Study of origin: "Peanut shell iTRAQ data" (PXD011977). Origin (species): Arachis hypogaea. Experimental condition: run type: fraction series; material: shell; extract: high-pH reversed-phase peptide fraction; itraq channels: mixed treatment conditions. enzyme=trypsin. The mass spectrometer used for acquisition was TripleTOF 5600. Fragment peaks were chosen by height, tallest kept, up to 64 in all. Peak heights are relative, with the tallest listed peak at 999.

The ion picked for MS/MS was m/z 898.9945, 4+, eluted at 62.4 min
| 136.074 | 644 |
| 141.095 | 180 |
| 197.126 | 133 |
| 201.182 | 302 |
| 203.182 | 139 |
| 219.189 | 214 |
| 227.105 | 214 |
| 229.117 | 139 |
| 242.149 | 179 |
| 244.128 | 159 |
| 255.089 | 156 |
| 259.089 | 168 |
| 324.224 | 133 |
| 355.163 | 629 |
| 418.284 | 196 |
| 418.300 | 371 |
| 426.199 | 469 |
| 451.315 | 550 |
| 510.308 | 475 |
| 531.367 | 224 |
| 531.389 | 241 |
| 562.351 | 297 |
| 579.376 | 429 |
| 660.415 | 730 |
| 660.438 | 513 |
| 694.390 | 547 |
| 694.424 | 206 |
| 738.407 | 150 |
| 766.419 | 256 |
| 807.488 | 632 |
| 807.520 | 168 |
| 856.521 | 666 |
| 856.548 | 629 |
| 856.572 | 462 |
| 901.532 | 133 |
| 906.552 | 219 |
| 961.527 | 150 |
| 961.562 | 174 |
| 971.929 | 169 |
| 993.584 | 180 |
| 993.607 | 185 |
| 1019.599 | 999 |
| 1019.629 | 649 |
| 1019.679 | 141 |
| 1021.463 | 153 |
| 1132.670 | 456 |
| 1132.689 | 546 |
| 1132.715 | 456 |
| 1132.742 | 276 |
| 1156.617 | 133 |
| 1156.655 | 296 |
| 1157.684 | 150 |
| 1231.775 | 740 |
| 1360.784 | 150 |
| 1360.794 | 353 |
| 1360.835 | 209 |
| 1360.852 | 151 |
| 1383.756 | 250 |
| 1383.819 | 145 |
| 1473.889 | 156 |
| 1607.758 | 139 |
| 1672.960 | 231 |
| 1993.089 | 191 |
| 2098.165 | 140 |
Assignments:
mz,ion
451.315,y(1) +K[iTRAQ8plex]
579.376,y(2) +Q
766.419,y(25)++++
418.300,b(1) +[iTRAQ8plex]-L
531.389,b(2) +L
660.415,b(3) +E
856.548,b(5) +PV
1019.599,b(6) +Y
1132.689,b(7) +L
1231.775,b(8) +V
1360.794,b(9) +E
1473.889,b(10) +I
1672.960,b(12) +QA
2098.165,b(16)
562.351,y(2)-NH3
242.149,internal ALG
355.163,internal PEQ
426.199,internal QAPE
136.074,imm. Y
Rank 1: [iTRAQ8plex]-LLEPVYLVEIQAPEQALGGIYSVLNQK[iTRAQ8plex] (confidence 99%)
Modified residues: an iTRAQ 8-plex tag on the N-terminus and an iTRAQ 8-plex tag on K27 | Calculated monoisotopic mass: 3592.0377 Da | Matched intensity: 43%